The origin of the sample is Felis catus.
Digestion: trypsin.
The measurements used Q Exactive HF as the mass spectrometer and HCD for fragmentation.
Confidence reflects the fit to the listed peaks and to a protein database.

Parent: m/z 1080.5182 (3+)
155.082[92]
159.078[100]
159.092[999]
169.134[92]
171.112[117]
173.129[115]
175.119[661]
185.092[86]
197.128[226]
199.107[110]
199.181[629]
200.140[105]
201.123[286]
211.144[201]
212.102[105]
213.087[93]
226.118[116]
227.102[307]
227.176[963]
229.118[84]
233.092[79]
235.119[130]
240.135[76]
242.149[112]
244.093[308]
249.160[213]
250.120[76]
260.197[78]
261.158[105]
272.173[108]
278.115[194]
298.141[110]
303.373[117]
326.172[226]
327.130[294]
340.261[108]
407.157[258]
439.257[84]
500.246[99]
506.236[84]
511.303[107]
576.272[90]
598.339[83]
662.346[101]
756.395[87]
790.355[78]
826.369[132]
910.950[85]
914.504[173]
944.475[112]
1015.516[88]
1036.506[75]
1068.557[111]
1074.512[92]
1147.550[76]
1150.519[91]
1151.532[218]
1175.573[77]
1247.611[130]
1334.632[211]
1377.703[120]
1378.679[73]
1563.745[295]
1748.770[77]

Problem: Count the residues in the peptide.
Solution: It has 31 residues.

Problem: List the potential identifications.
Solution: {"AKEGNPNDPIDLLWLGTASTMATSASSHLNK": "highly likely"}

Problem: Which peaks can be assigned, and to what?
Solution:
y2 +NK 261.16
y4 +HL 511.30
y5 +S 598.34
y7 +AS 756.40
y9 +TS 944.48
y10 +A 1015.52
y12 +TM 1247.61
y13 +S 1334.63
y16 +GTA 1563.75
b2 +AK 200.14
b5 +EGN 500.25
b8 +PND 826.37
b10 +PI 1036.51
b11 +D 1151.53
b11^2 576.27
b13 +LL 1377.70
b4-NH3^2 185.09
internal DPI 326.17
internal PND 327.13
internal PIDL 439.26
imm W 159.09

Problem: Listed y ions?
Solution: y2, y4, y5, y7, y9, y10, y12, y13 and y16.

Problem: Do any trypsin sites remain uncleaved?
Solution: 1 skipped, after K2.

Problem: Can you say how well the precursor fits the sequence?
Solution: The calculated m/z is 1080.5382, so the error is -18.5 ppm.